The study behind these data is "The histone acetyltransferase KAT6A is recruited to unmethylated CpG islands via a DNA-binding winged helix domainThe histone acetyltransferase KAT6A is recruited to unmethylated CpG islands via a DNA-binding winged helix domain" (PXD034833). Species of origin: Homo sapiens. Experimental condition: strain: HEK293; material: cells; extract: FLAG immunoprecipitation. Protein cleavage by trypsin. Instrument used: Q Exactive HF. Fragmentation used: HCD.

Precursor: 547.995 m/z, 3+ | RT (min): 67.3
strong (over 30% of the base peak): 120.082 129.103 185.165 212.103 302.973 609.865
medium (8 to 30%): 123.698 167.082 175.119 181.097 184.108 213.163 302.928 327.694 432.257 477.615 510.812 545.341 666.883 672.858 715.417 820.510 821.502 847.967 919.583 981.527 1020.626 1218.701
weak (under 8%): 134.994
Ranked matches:
#1 VIPNPTTVFKITVGR (99%)
Matched intensity: 67%
Protein: TGF-beta-activated kinase 1 and MAP3K7-binding protein 3 (TAB3, Q8N5C8)
Residues: 447-461
Organism: Homo sapiens
Neutral mass: 1640.963 Da
Fragment matches:
y1	175.119
y4	432.257
y5	545.341
y7	820.510
y8	919.583
y9	1020.626
y9^2+	510.812
y11	1218.701
y11^2+	609.865
y12^2+	666.883
y13^2+	715.417
b2	213.163
a2	185.165
PN-CO internal	184.108
PN internal	212.103
imm. F	120.082